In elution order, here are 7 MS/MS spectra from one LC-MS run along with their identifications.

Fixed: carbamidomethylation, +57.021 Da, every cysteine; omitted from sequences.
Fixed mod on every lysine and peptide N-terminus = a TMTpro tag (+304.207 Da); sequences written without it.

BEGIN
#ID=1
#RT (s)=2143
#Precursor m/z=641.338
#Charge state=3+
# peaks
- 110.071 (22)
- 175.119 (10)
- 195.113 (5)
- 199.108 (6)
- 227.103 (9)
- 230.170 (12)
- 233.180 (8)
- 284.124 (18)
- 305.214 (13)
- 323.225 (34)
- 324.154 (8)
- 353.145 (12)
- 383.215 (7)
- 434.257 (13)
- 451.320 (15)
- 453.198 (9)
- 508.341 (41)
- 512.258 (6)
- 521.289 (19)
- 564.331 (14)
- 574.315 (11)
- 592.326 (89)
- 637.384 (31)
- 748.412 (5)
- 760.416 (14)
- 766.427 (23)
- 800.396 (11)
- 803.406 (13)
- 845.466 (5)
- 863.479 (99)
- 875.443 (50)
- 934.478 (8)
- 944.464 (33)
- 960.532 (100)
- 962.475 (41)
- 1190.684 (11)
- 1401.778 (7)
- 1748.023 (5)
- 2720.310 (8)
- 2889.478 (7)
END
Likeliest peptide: ESAPADSPPEEGK [0.99]
Protein match: Breast carcinoma-amplified sequence 1 homolog (Bcas1, Q3ZB98)
Taxon: Rattus norvegicus
Peak labels:
195.113: internal PP
199.108: internal PE-CO
227.103: internal PE
284.124: internal PAD
305.214: whole tag
324.154: internal PPE
434.257: b1
451.320: y1
453.198: internal PPEE
508.341: y2
521.289: b2
564.331: a3
574.315: b3-H2O
592.326: b3
637.384: y3
748.412: y4-H2O
760.416: b5
766.427: y4
845.466: y5-H2O
863.479: y5
875.443: b6
934.478: a7
944.464: b7-H2O
960.532: y6
962.475: b7

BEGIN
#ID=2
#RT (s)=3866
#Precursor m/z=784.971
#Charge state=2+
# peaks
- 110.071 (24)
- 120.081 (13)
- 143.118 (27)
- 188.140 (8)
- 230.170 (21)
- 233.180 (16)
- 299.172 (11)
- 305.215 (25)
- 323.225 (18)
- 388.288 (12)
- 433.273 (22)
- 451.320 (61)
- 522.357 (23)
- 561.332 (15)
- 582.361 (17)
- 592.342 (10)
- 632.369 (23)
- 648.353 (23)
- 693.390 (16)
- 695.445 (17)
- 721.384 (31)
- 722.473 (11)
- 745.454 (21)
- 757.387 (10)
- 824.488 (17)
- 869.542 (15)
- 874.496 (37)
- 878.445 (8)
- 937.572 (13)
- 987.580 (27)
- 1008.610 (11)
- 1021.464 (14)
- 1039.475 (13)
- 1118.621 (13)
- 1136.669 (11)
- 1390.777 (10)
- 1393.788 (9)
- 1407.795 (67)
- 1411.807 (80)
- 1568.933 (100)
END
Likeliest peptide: QQALELMK [0.99]
Protein match: Biotinidase (Btd, Q5FVF9)
Taxon: Rattus norvegicus
Peak labels:
305.215: whole tag
433.273: b1
451.320: y1
561.332: b2
582.361: y2
632.369: b3
695.445: y3
745.454: b4
824.488: y4
874.496: b5
937.572: y5
987.580: b6
1008.610: y6
1118.621: b7
1136.669: y7
1568.933: p

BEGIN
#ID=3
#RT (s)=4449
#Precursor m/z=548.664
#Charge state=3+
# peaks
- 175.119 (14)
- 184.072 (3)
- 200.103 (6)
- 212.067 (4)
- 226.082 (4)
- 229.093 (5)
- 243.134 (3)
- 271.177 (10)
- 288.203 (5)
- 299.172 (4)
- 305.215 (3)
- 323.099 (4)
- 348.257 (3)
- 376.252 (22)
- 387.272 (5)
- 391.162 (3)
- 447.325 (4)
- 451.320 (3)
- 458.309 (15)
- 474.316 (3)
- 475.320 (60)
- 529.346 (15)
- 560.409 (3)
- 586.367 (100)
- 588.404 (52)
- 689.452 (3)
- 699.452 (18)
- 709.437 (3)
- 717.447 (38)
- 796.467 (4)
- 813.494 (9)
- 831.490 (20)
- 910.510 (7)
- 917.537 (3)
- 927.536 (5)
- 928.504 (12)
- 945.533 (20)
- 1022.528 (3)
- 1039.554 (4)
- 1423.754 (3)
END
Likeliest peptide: AVLENNLGAAVLR [0.99]
Protein match: Methionine adenosyltransferase 2 subunit beta (Mat2b, Q5U2R0)
Taxon: Rattus norvegicus
Peak labels:
175.119: y1
200.103: internal GAA
229.093: internal NN
243.134: internal LE
271.177: y2-NH3
288.203: y2
299.172: internal GAAV
305.215: whole tag
348.257: a1
376.252: b1
387.272: y3
447.325: a2
458.309: y4
475.320: b2
529.346: y5
560.409: a3
586.367: y6
588.404: b3
689.452: a4
699.452: y7
717.447: b4
796.467: y8-NH3
813.494: y8
831.490: b5
910.510: y9-NH3
917.537: a6
927.536: y9
928.504: b6-NH3
945.533: b6
1039.554: y10-NH3

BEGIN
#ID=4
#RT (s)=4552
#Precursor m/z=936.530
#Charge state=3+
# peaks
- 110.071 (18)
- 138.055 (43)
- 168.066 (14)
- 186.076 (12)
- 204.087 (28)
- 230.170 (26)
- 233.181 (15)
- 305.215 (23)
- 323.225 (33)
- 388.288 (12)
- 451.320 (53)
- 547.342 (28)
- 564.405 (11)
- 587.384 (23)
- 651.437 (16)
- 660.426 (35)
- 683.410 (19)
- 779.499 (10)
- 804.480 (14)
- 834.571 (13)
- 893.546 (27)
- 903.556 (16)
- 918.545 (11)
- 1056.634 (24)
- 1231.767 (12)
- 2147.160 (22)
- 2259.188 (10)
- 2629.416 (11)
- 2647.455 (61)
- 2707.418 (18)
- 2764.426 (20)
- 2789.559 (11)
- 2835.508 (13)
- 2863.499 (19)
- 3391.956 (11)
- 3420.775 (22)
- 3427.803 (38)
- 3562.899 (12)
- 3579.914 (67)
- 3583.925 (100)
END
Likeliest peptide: LEIPINSDFQDNAYKK [0.90]
Protein match: Macrophage colony-stimulating factor 1 receptor (Csf1r, D4ACA7)
Taxon: Rattus norvegicus
Peak labels:
305.215: whole tag
451.320: y1
547.342: b2
660.426: b3
1231.767: y5

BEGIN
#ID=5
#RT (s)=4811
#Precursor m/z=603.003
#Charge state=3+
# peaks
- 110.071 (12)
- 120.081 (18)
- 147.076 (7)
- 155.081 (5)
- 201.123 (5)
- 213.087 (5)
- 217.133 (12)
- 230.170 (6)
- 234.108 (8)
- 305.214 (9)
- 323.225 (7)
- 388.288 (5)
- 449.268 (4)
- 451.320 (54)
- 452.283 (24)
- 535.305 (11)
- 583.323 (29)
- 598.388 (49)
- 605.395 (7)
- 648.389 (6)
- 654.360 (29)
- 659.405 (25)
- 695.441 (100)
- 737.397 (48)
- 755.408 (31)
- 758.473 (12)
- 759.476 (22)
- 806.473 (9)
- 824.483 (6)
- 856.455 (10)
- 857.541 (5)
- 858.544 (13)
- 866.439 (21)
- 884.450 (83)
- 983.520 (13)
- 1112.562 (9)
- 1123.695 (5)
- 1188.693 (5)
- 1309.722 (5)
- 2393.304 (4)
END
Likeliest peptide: FMATEVEPFK [0.99]
Protein match: Metal transporter (Cnnm1, A0A8I6G7K3)
Taxon: Rattus norvegicus
Peak labels:
120.081: imm. F
305.214: whole tag
451.320: y1
452.283: b1
583.323: b2
598.388: y2
654.360: b3
695.441: y3
737.397: b4-H2O
755.408: b4
806.473: y4-H2O
824.483: y4
856.455: a5
866.439: b5-H2O
884.450: b5
983.520: b6
1112.562: b7

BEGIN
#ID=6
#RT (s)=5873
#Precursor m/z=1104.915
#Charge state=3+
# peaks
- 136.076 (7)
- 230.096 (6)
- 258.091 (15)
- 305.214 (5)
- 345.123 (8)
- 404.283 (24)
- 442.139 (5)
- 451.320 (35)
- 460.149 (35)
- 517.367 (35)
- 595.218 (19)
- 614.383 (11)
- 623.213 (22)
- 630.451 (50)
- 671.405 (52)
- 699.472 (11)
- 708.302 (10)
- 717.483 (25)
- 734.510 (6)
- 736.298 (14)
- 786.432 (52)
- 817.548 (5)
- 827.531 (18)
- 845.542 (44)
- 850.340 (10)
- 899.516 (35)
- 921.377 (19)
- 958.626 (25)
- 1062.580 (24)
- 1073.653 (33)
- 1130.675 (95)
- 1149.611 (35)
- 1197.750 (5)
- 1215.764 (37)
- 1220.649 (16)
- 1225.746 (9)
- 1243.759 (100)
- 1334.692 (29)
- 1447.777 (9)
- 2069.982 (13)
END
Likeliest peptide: VILSQLDGIPCSDYINASYIDGYK [0.99]
Protein match: Receptor-type tyrosine-protein phosphatase epsilon (Ptpre, B2GV87)
Taxon: Rattus norvegicus
Peak labels:
136.076: imm. Y
230.096: internal PC-CO
258.091: internal PC
305.214: whole tag
345.123: internal PCS
404.283: b1
451.320: y1
460.149: internal PCSD
517.367: b2
614.383: y2
623.213: internal PCSDY
630.451: b3
671.405: y3
699.472: b4-H2O
717.483: b4
736.298: internal PCSDYI
786.432: y4
817.548: a5
827.531: b5-H2O
845.542: b5
899.516: y5
958.626: b6
1062.580: y6
1073.653: b7
1130.675: b8
1149.611: y7
1215.764: a9
1220.649: y8
1225.746: b9-H2O
1243.759: b9
1334.692: y9
1447.777: y10
2069.982: y15

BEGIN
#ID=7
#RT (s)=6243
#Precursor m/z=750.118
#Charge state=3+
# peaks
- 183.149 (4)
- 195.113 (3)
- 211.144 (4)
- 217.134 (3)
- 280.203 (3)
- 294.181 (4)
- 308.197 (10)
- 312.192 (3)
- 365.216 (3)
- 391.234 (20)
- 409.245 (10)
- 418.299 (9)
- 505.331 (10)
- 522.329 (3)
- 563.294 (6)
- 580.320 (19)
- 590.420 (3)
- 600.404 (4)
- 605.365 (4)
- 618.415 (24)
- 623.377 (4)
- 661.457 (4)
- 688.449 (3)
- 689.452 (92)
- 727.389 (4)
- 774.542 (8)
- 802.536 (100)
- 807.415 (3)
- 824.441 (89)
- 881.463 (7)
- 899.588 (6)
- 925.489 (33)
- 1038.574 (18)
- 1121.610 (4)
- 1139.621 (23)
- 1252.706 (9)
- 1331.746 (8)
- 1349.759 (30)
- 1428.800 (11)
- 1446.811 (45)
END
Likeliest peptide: LSLALPPLTLTPFPGPGPR [0.99]
Peak labels:
183.149: internal LP-CO
195.113: internal PP
211.144: internal LP
294.181: internal PLT-H2O
308.197: internal LPP
312.192: internal PLT
409.245: internal PPLT
418.299: b1
505.331: b2
522.329: internal PPLTL
563.294: y6-NH3
580.320: y6
590.420: a3
600.404: b3-H2O
618.415: b3
623.377: internal PPLTLT
661.457: a4
689.452: b4
727.389: y7
774.542: a5
802.536: b5
807.415: y8-NH3
824.441: y8
899.588: b6
925.489: y9
1038.574: y10
1121.610: y11-H2O
1139.621: y11
1252.706: y12
1331.746: y13-H2O
1349.759: y13
1428.800: y14-H2O
1446.811: y14

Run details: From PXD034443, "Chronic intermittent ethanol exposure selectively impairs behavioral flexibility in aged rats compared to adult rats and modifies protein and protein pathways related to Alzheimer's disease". The sample comes from Rattus norvegicus. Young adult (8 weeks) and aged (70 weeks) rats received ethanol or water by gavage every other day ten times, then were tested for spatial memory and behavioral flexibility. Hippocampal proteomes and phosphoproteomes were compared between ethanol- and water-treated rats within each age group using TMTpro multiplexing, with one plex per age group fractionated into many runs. Experimental condition: material: hippocampus; time: aged (70 weeks old at start); tmt mix: ethanol gavage and water gavage rats; fraction: 7. The protease here was trypsin. The instrument was Q Exactive HF.